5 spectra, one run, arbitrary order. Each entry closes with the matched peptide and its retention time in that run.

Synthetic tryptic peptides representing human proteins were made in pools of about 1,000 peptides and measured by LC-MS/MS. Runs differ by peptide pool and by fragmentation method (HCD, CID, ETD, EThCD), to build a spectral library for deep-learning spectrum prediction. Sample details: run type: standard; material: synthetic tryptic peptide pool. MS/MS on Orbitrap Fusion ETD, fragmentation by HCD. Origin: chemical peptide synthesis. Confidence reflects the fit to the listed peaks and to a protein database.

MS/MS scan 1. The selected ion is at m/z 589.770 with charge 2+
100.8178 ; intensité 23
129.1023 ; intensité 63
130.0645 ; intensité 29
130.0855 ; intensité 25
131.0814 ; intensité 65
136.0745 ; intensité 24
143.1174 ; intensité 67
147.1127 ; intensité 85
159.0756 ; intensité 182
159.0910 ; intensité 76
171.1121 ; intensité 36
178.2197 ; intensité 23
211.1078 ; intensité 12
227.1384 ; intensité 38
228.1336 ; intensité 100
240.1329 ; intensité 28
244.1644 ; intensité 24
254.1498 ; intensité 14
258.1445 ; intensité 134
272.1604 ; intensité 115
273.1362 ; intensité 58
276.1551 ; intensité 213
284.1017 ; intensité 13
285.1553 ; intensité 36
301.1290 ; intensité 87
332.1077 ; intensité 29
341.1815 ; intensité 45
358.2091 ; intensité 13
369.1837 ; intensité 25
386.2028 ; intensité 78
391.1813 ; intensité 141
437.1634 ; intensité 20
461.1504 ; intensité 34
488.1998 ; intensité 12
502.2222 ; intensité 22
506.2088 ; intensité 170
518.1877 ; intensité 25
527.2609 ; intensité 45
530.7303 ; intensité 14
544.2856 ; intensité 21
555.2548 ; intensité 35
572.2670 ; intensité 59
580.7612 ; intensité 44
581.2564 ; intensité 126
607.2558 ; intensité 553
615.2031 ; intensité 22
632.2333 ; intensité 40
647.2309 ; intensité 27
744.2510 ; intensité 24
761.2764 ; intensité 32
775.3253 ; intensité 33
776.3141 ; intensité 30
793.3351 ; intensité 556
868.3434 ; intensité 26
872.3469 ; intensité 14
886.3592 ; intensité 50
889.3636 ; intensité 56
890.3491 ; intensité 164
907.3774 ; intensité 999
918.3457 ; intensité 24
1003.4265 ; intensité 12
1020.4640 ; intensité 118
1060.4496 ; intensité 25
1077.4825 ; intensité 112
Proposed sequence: TGINWTDDEK
Confidence: 99%
Assigned peaks:
100.8178 ; intensité 23 [?]
129.1023 ; intensité 63 [y1-H2O]
130.0645 ; intensité 29 [?]
130.0855 ; intensité 25 [y1-NH3]
131.0814 ; intensité 65 [a2]
136.0745 ; intensité 24 [?]
143.1174 ; intensité 67 [internal-GI-CO]
147.1127 ; intensité 85 [y1]
159.0756 ; intensité 182 [b2]
159.0910 ; intensité 76 [imm(W)]
171.1121 ; intensité 36 [internal-GI]
178.2197 ; intensité 23 [?]
211.1078 ; intensité 12 [?]
227.1384 ; intensité 38 [?]
228.1336 ; intensité 100 [internal-IN]
240.1329 ; intensité 28 [?]
244.1644 ; intensité 24 [a3]
254.1498 ; intensité 14 [b3-H2O]
258.1445 ; intensité 134 [y2-H2O]
272.1604 ; intensité 115 [b3]
273.1362 ; intensité 58 [internal-NW-CO]
276.1551 ; intensité 213 [y2]
284.1017 ; intensité 13 [?]
285.1553 ; intensité 36 [internal-GIN]
301.1290 ; intensité 87 [internal-NW]
332.1077 ; intensité 29 [internal-TDD]
341.1815 ; intensité 45 [?]
358.2091 ; intensité 13 [a4]
369.1837 ; intensité 25 [?]
386.2028 ; intensité 78 [b4]
391.1813 ; intensité 141 [y3]
437.1634 ; intensité 20 [?]
461.1504 ; intensité 34 [internal-TDDE]
488.1998 ; intensité 12 [y4-H2O]
502.2222 ; intensité 22 [y8-NH3++]
506.2088 ; intensité 170 [y4]
518.1877 ; intensité 25 [internal-WTDD]
527.2609 ; intensité 45 [?]
530.7303 ; intensité 14 [y9-NH3++]
544.2856 ; intensité 21 [?]
555.2548 ; intensité 35 [b5-NH3]
572.2670 ; intensité 59 [?]
580.7612 ; intensité 44 [p-H2O++]
581.2564 ; intensité 126 [p-NH3++]
607.2558 ; intensité 553 [y5]
615.2031 ; intensité 22 [?]
632.2333 ; intensité 40 [?]
647.2309 ; intensité 27 [?]
744.2510 ; intensité 24 [?]
761.2764 ; intensité 32 [?]
775.3253 ; intensité 33 [y6-H2O]
776.3141 ; intensité 30 [y6-NH3]
793.3351 ; intensité 556 [y6]
868.3434 ; intensité 26 [?]
872.3469 ; intensité 14 [?]
886.3592 ; intensité 50 [b8-NH3]
889.3636 ; intensité 56 [y7-H2O]
890.3491 ; intensité 164 [y7-NH3]
907.3774 ; intensité 999 [y7]
918.3457 ; intensité 24 [?]
1003.4265 ; intensité 12 [y8-NH3]
1020.4640 ; intensité 118 [y8]
1060.4496 ; intensité 25 [y9-NH3]
1077.4825 ; intensité 112 [y9]
Eluted at 27.8 min

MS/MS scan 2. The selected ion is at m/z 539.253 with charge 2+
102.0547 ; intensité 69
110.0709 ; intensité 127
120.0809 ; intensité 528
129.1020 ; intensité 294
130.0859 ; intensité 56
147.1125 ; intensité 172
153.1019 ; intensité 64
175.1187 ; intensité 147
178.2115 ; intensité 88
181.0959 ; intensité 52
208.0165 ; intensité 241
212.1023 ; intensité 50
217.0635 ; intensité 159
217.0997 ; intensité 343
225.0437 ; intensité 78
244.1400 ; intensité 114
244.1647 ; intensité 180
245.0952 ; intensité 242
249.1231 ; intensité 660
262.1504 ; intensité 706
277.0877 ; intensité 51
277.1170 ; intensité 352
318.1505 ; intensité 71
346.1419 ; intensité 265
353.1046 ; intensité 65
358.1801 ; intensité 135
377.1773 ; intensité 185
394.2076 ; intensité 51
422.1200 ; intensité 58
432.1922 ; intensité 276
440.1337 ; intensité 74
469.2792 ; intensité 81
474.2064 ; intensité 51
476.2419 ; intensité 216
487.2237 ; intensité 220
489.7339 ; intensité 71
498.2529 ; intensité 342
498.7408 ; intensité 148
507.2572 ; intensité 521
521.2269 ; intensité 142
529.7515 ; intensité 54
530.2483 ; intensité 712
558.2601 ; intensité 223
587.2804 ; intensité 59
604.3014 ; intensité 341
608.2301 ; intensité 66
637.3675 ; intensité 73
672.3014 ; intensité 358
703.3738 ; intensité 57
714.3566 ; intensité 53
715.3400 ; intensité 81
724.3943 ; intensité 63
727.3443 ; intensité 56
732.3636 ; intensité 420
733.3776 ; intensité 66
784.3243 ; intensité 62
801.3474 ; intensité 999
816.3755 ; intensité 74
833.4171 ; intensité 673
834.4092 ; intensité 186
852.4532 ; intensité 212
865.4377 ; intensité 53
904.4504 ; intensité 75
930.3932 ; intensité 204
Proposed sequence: [Acetyl]-MATQQVDSR
Confidence: 99%
Assigned peaks:
102.0547 ; intensité 69 [?]
110.0709 ; intensité 127 [?]
120.0809 ; intensité 528 [?]
129.1020 ; intensité 294 [?]
130.0859 ; intensité 56 [?]
147.1125 ; intensité 172 [?]
153.1019 ; intensité 64 [?]
175.1187 ; intensité 147 [y1]
178.2115 ; intensité 88 [?]
181.0959 ; intensité 52 [?]
208.0165 ; intensité 241 [?]
212.1023 ; intensité 50 [?]
217.0635 ; intensité 159 [?]
217.0997 ; intensité 343 [a2]
225.0437 ; intensité 78 [?]
244.1400 ; intensité 114 [y2-H2O]
244.1647 ; intensité 180 [?]
245.0952 ; intensité 242 [b2]
249.1231 ; intensité 660 [?]
262.1504 ; intensité 706 [y2]
277.0877 ; intensité 51 [?]
277.1170 ; intensité 352 [?]
318.1505 ; intensité 71 [a3]
346.1419 ; intensité 265 [b3]
353.1046 ; intensité 65 [?]
358.1801 ; intensité 135 [?]
377.1773 ; intensité 185 [y3]
394.2076 ; intensité 51 [?]
422.1200 ; intensité 58 [?]
432.1922 ; intensité 276 [?]
440.1337 ; intensité 74 [?]
469.2792 ; intensité 81 [?]
474.2064 ; intensité 51 [b4]
476.2419 ; intensité 216 [y4]
487.2237 ; intensité 220 [?]
489.7339 ; intensité 71 [?]
498.2529 ; intensité 342 [?]
498.7408 ; intensité 148 [?]
507.2572 ; intensité 521 [?]
521.2269 ; intensité 142 [?]
529.7515 ; intensité 54 [?]
530.2483 ; intensité 712 [p-H2O++]
558.2601 ; intensité 223 [?]
587.2804 ; intensité 59 [y5-NH3]
604.3014 ; intensité 341 [y5]
608.2301 ; intensité 66 [?]
637.3675 ; intensité 73 [?]
672.3014 ; intensité 358 [?]
703.3738 ; intensité 57 [?]
714.3566 ; intensité 53 [y6-H2O]
715.3400 ; intensité 81 [y6-NH3]
724.3943 ; intensité 63 [?]
727.3443 ; intensité 56 [?]
732.3636 ; intensité 420 [y6]
733.3776 ; intensité 66 [y6 isotope]
784.3243 ; intensité 62 [?]
801.3474 ; intensité 999 [?]
816.3755 ; intensité 74 [?]
833.4171 ; intensité 673 [y7]
834.4092 ; intensité 186 [y7 isotope]
852.4532 ; intensité 212 [?]
865.4377 ; intensité 53 [?]
904.4504 ; intensité 75 [y8]
930.3932 ; intensité 204 [?]
Eluted at 14.2 min

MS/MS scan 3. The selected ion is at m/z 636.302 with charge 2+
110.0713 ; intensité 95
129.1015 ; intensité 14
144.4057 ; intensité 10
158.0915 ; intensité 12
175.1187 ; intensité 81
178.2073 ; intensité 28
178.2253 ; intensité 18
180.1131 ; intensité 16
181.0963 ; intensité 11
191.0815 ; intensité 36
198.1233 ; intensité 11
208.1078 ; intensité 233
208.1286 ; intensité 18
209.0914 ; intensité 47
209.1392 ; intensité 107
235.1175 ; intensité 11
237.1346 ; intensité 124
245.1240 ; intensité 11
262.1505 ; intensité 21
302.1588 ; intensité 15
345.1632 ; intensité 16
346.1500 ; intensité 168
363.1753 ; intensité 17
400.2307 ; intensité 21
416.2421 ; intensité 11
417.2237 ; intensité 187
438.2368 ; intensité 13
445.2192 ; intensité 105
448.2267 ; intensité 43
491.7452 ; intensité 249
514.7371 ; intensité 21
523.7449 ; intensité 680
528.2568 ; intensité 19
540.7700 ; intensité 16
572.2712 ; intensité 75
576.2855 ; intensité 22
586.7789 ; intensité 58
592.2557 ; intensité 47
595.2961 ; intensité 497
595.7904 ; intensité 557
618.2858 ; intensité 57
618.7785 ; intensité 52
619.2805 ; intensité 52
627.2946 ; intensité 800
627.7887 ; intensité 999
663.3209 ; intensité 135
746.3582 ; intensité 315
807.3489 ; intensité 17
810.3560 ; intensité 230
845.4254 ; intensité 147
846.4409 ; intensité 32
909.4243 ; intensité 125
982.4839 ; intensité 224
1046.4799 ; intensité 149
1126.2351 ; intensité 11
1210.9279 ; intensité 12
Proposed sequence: QPHVM[Oxidation]SQWSR
Confidence: 99%
Assigned peaks:
110.0713 ; intensité 95 [imm(H)]
129.1015 ; intensité 14 [?]
144.4057 ; intensité 10 [?]
158.0915 ; intensité 12 [y1-NH3]
175.1187 ; intensité 81 [y1]
178.2073 ; intensité 28 [?]
178.2253 ; intensité 18 [?]
180.1131 ; intensité 16 [?]
181.0963 ; intensité 11 [?]
191.0815 ; intensité 36 [?]
198.1233 ; intensité 11 [a2]
208.1078 ; intensité 233 [b2-H2O]
208.1286 ; intensité 18 [?]
209.0914 ; intensité 47 [b2-NH3]
209.1392 ; intensité 107 [internal-HV-CO]
235.1175 ; intensité 11 [internal-PH]
237.1346 ; intensité 124 [internal-HV]
245.1240 ; intensité 11 [y2-NH3]
262.1505 ; intensité 21 [y2]
302.1588 ; intensité 15 [?]
345.1632 ; intensité 16 [b3-H2O]
346.1500 ; intensité 168 [b3-NH3]
363.1753 ; intensité 17 [b3]
400.2307 ; intensité 21 [?]
416.2421 ; intensité 11 [?]
417.2237 ; intensité 187 [?]
438.2368 ; intensité 13 [?]
445.2192 ; intensité 105 [b4-NH3]
448.2267 ; intensité 43 [y3]
491.7452 ; intensité 249 [y8-CH4SO++]
514.7371 ; intensité 21 [y8-H2O++]
523.7449 ; intensité 680 [y8++]
528.2568 ; intensité 19 [?]
540.7700 ; intensité 16 [?]
572.2712 ; intensité 75 [y9++]
576.2855 ; intensité 22 [y4]
586.7789 ; intensité 58 [?]
592.2557 ; intensité 47 [b5-NH3]
595.2961 ; intensité 497 [?]
595.7904 ; intensité 557 [?]
618.2858 ; intensité 57 [?]
618.7785 ; intensité 52 [?]
619.2805 ; intensité 52 [?]
627.2946 ; intensité 800 [p-H2O++]
627.7887 ; intensité 999 [p-NH3++]
663.3209 ; intensité 135 [y5]
746.3582 ; intensité 315 [y6-CH4SO]
807.3489 ; intensité 17 [b7-NH3]
810.3560 ; intensité 230 [y6]
845.4254 ; intensité 147 [y7-CH4SO]
846.4409 ; intensité 32 [y7-CH4SO isotope]
909.4243 ; intensité 125 [y7]
982.4839 ; intensité 224 [y8-CH4SO]
1046.4799 ; intensité 149 [y8]
1126.2351 ; intensité 11 [?]
1210.9279 ; intensité 12 [?]
Eluted at 16.9 min

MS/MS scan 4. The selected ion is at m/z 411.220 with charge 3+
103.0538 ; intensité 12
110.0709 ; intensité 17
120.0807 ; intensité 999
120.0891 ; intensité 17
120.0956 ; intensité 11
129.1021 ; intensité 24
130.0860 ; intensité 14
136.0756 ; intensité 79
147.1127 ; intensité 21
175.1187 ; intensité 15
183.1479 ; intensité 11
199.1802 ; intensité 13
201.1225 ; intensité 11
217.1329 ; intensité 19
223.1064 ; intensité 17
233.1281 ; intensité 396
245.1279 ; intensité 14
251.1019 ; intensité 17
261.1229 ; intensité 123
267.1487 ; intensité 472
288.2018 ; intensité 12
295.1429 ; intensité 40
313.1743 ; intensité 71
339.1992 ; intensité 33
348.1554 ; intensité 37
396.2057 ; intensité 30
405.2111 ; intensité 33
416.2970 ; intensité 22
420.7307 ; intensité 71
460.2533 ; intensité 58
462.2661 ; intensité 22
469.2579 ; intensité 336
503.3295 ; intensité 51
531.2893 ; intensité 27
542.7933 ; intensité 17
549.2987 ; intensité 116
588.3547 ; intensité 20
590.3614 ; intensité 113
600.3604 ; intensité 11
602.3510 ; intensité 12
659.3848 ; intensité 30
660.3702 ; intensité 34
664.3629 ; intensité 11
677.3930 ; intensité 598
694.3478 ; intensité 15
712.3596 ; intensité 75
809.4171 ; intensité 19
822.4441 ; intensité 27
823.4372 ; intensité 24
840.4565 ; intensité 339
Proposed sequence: FFPYSSSLRK
Confidence: 99%
Assigned peaks:
103.0538 ; intensité 12 [?]
110.0709 ; intensité 17 [?]
120.0807 ; intensité 999 [imm(F)]
120.0891 ; intensité 17 [?]
120.0956 ; intensité 11 [?]
129.1021 ; intensité 24 [y1-H2O]
130.0860 ; intensité 14 [y1-NH3]
136.0756 ; intensité 79 [imm(Y)]
147.1127 ; intensité 21 [y1]
175.1187 ; intensité 15 [?]
183.1479 ; intensité 11 [?]
199.1802 ; intensité 13 [?]
201.1225 ; intensité 11 [internal-SL]
217.1329 ; intensité 19 [internal-FP-CO]
223.1064 ; intensité 17 [internal-YS-CO]
233.1281 ; intensité 396 [internal-PY-CO]
245.1279 ; intensité 14 [internal-FP]
251.1019 ; intensité 17 [internal-YS]
261.1229 ; intensité 123 [internal-PY]
267.1487 ; intensité 472 [a2]
288.2018 ; intensité 12 [?]
295.1429 ; intensité 40 [b2]
313.1743 ; intensité 71 [y8+++]
339.1992 ; intensité 33 [y6++]
348.1554 ; intensité 37 [internal-PYS]
396.2057 ; intensité 30 [?]
405.2111 ; intensité 33 [?]
416.2970 ; intensité 22 [y3]
420.7307 ; intensité 71 [y7++]
460.2533 ; intensité 58 [y8-H2O++]
462.2661 ; intensité 22 [?]
469.2579 ; intensité 336 [y8++]
503.3295 ; intensité 51 [y4]
531.2893 ; intensité 27 [?]
542.7933 ; intensité 17 [y9++]
549.2987 ; intensité 116 [?]
588.3547 ; intensité 20 [?]
590.3614 ; intensité 113 [y5]
600.3604 ; intensité 11 [?]
602.3510 ; intensité 12 [?]
659.3848 ; intensité 30 [y6-H2O]
660.3702 ; intensité 34 [y6-NH3]
664.3629 ; intensité 11 [?]
677.3930 ; intensité 598 [y6]
694.3478 ; intensité 15 [?]
712.3596 ; intensité 75 [?]
809.4171 ; intensité 19 [?]
822.4441 ; intensité 27 [y7-H2O]
823.4372 ; intensité 24 [y7-NH3]
840.4565 ; intensité 339 [y7]
Eluted at 29.8 min

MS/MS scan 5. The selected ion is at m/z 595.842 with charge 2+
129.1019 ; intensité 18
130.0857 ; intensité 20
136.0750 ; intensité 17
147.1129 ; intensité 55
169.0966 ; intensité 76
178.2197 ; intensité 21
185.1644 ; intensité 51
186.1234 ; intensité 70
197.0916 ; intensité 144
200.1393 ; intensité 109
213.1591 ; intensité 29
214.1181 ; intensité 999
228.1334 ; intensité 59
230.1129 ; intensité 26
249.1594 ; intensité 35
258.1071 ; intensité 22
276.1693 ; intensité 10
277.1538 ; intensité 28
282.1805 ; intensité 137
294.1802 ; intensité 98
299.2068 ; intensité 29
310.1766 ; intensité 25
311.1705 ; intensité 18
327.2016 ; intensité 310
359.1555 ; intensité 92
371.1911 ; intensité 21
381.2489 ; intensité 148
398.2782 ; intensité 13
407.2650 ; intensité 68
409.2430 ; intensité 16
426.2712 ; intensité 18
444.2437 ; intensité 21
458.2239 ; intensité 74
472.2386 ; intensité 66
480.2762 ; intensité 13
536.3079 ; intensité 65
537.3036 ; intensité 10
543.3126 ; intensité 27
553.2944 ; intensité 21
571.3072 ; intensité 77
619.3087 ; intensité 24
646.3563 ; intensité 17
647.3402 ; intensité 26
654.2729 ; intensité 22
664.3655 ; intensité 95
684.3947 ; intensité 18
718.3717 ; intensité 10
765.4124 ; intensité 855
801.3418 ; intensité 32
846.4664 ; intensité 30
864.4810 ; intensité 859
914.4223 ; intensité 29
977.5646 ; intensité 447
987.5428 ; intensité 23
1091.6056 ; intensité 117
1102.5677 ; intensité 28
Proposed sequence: VNIVTQEIFK
Confidence: 99%
Assigned peaks:
129.1019 ; intensité 18 [y1-H2O]
130.0857 ; intensité 20 [y1-NH3]
136.0750 ; intensité 17 [?]
147.1129 ; intensité 55 [y1]
169.0966 ; intensité 76 [?]
178.2197 ; intensité 21 [?]
185.1644 ; intensité 51 [internal-IV-CO]
186.1234 ; intensité 70 [a2]
197.0916 ; intensité 144 [b2-NH3]
200.1393 ; intensité 109 [internal-NI-CO]
213.1591 ; intensité 29 [internal-IV]
214.1181 ; intensité 999 [b2]
228.1334 ; intensité 59 [internal-NI]
230.1129 ; intensité 26 [internal-TQ]
249.1594 ; intensité 35 [?]
258.1071 ; intensité 22 [internal-QE]
276.1693 ; intensité 10 [y2-H2O]
277.1538 ; intensité 28 [y2-NH3]
282.1805 ; intensité 137 [?]
294.1802 ; intensité 98 [y2]
299.2068 ; intensité 29 [a3]
310.1766 ; intensité 25 [b3-NH3]
311.1705 ; intensité 18 [?]
327.2016 ; intensité 310 [b3]
359.1555 ; intensité 92 [internal-TQE]
371.1911 ; intensité 21 [internal-QEI]
381.2489 ; intensité 148 [?]
398.2782 ; intensité 13 [a4]
407.2650 ; intensité 68 [y3]
409.2430 ; intensité 16 [b4-NH3]
426.2712 ; intensité 18 [b4]
444.2437 ; intensité 21 [?]
458.2239 ; intensité 74 [internal-VTQE]
472.2386 ; intensité 66 [internal-TQEI]
480.2762 ; intensité 13 [y8-H2O++]
536.3079 ; intensité 65 [y4]
537.3036 ; intensité 10 [y9-H2O++]
543.3126 ; intensité 27 [?]
553.2944 ; intensité 21 [?]
571.3072 ; intensité 77 [?]
619.3087 ; intensité 24 [?]
646.3563 ; intensité 17 [y5-H2O]
647.3402 ; intensité 26 [y5-NH3]
654.2729 ; intensité 22 [?]
664.3655 ; intensité 95 [y5]
684.3947 ; intensité 18 [?]
718.3717 ; intensité 10 [?]
765.4124 ; intensité 855 [y6]
801.3418 ; intensité 32 [?]
846.4664 ; intensité 30 [y7-H2O]
864.4810 ; intensité 859 [y7]
914.4223 ; intensité 29 [?]
977.5646 ; intensité 447 [y8]
987.5428 ; intensité 23 [?]
1091.6056 ; intensité 117 [y9]
1102.5677 ; intensité 28 [?]
Eluted at 40.7 min